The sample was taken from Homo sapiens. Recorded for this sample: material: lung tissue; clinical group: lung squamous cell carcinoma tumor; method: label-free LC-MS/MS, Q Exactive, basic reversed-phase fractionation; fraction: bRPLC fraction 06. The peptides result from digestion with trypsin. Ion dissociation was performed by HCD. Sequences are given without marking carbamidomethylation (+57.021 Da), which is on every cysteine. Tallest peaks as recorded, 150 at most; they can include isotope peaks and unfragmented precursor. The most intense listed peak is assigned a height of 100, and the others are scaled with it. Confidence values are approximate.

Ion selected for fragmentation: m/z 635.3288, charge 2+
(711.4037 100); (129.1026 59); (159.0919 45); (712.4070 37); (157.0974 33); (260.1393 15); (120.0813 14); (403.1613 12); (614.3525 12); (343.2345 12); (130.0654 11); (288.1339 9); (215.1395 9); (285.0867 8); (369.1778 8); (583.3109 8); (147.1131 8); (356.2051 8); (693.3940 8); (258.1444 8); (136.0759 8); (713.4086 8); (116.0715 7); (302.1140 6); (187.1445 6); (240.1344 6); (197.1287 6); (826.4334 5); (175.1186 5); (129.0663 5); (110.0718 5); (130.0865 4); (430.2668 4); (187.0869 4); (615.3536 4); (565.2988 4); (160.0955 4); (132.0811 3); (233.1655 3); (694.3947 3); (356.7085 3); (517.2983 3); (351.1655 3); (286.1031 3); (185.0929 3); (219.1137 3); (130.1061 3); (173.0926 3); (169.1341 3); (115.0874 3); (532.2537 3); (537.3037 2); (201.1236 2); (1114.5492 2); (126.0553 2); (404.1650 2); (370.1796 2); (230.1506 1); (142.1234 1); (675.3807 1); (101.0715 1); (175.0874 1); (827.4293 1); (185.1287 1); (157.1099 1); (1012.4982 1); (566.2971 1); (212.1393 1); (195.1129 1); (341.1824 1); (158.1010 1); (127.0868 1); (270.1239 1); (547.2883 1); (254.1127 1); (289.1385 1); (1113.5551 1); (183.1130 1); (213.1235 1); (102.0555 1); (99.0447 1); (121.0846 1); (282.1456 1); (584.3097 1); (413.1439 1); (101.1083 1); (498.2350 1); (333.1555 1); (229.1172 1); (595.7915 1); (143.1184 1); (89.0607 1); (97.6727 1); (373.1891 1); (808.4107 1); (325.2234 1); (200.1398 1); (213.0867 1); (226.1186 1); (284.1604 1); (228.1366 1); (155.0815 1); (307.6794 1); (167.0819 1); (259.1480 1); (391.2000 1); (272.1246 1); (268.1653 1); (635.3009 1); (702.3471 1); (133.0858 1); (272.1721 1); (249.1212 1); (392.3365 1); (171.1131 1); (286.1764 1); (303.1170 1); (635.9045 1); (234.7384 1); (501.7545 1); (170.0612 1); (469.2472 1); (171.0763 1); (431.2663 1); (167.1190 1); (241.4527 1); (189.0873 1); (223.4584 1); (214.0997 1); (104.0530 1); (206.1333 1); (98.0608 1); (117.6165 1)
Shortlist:
* (carb)-ITWDPPSSPVK: near certain, 99%
PTMs: carbamylation on the N-terminus
Error: +2.3 ppm
Explained intensity: 73%
Protein match: Collagen alpha-1(XIV) chain (COL14A1, Q05707)
Protein positions: 847-857
Explained peaks:
m/z 101.11: immonium K
m/z 129.10: a1
m/z 130.09: y1-NH3
m/z 130.11: a1 M+1
m/z 147.11: y1
m/z 157.10: b1
m/z 158.10: b1 M+1
m/z 159.09: immonium W
m/z 160.10: immonium W M+1
m/z 167.08: int(PS-H2O)
m/z 167.12: int(PP-CO)
m/z 169.13: int(PV-CO)
m/z 185.09: int(PS)
m/z 195.11: int(PP)
m/z 197.13: int(PV)
m/z 213.09: int(DP)
m/z 230.15: a2
m/z 240.13: b2-H2O
m/z 254.11: int(PSS-H2O)
m/z 258.14: b2
m/z 259.15: b2 M+1
m/z 260.14: int(TW-CO)
m/z 270.12: int(TW-H2O)
m/z 272.12: int(PSS)
m/z 282.15: int(PPS)
m/z 284.16: int(SPV)
m/z 288.13: int(TW)
m/z 289.14: int(TW) M+1
m/z 302.11: int(WD)
m/z 303.12: int(WD) M+1
m/z 307.68: y6++
m/z 325.22: y3-H2O
m/z 343.23: y3
m/z 356.21: y7++
m/z 356.71: y7++ M+1
m/z 369.18: int(PPSS)
m/z 370.18: int(PPSS) M+1
m/z 403.16: int(TWD)
m/z 404.17: int(TWD) M+1
m/z 430.27: y4
m/z 431.27: y4 M+1
m/z 517.30: y5
m/z 565.30: int(PPSSPV)
m/z 566.30: int(PPSSPV) M+1
m/z 614.35: y6
m/z 615.35: y6 M+1
m/z 693.39: y7-H2O
m/z 694.39: y7-H2O M+1
m/z 711.40: y7
m/z 712.41: y7 M+1
m/z 713.41: y7 M+2
m/z 826.43: y8
m/z 827.43: y8 M+1
m/z 1113.56: y10